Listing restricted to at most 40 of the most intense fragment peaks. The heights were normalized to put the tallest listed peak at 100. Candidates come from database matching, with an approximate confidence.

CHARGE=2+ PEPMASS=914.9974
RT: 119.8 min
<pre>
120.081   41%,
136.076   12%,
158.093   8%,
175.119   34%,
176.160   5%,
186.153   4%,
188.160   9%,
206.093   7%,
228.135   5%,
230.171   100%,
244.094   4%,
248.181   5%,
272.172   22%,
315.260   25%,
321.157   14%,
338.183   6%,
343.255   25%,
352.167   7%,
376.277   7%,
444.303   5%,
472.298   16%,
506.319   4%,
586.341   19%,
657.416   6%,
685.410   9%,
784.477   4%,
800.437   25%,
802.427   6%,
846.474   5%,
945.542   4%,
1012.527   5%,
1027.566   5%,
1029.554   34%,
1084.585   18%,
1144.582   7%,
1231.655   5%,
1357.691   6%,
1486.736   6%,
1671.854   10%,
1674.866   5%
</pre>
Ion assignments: y1 at 175.119, y2 at 338.183, y6 at 802.427, y8 at 1029.554, y9 at 1144.582, y11 at 1357.691, y12 at 1486.736, b1 at 343.255, b2 at 472.298, b3 at 586.341, b4 at 685.410, b5 at 800.437, b7 at 1027.566, b8 at 1084.585, b9 at 1231.655, y1-NH3 at 158.093, y2-NH3 at 321.157, y8-NH3 at 1012.527, a1 at 315.260, a2 at 444.303, a4 at 657.416, internal NL at 228.135, internal EN at 244.094, internal GFF at 352.167, immonium F at 120.081, immonium Y at 136.076, tag ion at 230.171
Peptide: [TMT6plex]-IENVDNLGFFIYR
Est. probability: 99%
Competing matches: n/a
Molecular formula: C83[13C]4H130N19[15N]O23 | Theoretical neutral mass: 1827.9722 Da | Error: +4.4 ppm | Matched intensity: 83% | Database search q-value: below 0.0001 | Source protein: Integral membrane protein 2B (Itm2b, O89051) | Protein's organism: Mus musculus

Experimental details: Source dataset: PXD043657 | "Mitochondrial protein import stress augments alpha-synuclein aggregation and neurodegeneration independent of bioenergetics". Sample: Mus musculus. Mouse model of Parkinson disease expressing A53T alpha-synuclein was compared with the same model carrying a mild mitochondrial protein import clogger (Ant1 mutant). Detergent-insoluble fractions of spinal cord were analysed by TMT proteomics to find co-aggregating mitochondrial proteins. Recorded for this sample: material: spinal cord, Triton X-100 insoluble fraction; extract: 0.5% Triton X-100 insoluble fraction. Digestion enzyme: trypsin. MS instrument: Orbitrap Fusion Lumos.